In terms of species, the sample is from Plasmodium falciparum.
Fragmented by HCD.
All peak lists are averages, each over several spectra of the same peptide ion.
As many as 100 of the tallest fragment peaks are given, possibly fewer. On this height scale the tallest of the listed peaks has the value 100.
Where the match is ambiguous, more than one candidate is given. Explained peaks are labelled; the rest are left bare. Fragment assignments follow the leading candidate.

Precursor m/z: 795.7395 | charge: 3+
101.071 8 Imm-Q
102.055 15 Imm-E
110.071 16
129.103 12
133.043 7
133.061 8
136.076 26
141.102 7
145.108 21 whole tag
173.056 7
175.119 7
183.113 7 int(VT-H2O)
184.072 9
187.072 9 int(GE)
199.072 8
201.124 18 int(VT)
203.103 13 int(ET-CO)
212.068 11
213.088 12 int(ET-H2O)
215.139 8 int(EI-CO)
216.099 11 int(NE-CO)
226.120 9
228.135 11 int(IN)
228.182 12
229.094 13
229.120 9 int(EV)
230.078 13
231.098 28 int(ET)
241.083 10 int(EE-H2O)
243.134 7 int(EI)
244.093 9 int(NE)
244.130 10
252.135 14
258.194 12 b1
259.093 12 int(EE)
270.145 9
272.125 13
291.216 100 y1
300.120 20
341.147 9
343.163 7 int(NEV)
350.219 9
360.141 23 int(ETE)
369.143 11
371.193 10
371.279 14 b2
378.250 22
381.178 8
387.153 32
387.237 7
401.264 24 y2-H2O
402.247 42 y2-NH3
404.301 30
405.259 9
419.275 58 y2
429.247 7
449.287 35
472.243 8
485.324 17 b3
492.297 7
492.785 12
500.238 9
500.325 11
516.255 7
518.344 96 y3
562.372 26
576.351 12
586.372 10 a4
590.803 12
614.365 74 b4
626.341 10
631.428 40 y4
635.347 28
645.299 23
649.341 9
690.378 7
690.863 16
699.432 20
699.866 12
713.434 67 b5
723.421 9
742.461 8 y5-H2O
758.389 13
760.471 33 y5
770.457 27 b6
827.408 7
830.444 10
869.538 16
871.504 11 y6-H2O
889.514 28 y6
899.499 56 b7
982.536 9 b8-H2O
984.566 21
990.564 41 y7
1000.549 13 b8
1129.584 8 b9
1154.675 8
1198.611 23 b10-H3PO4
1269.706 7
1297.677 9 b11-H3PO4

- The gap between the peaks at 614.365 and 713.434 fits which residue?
  Gap: 99.069 | Match: valine (V) | Residue mass: 99.068

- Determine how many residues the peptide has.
  A total of 18 residues.

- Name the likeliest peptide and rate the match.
  [+144.1021]-LINEVGETES[+79.9663]VTEEIVQK[+144.1021]
Estimated confidence: 98%

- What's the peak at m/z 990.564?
  m/z 990.564, ion y7, the last 7 residues (TEEIVQK), charge 1+.

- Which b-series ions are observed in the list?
  b1, b2, b3, b4, b5, b6, b7, b8 and b9.